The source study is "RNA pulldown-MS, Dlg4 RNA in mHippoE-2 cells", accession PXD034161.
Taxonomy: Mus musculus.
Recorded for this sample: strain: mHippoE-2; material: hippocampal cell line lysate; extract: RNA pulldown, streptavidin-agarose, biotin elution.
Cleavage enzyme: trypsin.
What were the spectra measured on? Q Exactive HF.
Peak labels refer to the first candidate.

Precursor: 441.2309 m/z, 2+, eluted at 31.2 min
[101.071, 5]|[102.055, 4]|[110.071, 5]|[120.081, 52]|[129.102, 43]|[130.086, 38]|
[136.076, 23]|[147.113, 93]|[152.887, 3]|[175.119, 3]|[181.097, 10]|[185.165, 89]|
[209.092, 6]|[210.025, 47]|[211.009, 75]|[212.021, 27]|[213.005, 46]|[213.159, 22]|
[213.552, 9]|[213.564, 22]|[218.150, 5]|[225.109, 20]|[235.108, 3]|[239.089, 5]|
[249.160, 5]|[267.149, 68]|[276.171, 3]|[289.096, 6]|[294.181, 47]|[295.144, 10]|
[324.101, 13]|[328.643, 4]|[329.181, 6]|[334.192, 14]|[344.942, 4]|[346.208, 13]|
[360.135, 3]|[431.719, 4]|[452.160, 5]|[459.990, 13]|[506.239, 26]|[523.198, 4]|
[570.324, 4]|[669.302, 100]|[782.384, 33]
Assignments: 101.071 Imm-Q, 129.102 y1-H2O, 130.086 y1-NH3, 136.076 Imm-Y, 147.113 y1, 185.165 a2, 213.159 b2, 218.150 y2, 289.096 int C(cam)Q, 324.101 int YC(cam), 329.181 y3-NH3, 346.208 y3, 360.135 int C(cam)QA, 452.160 int YC(cam)Q, 506.239 y4, 523.198 int YC(cam)QA, 669.302 y5, 782.384 y6
Top candidate: VLYC(cam)QAK - very strong, 99%
Mods: carbamidomethylation on C4
Theoretical neutral mass: 880.4477 Da
Error: -0.5 ppm
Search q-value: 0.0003
Order taken from the database: none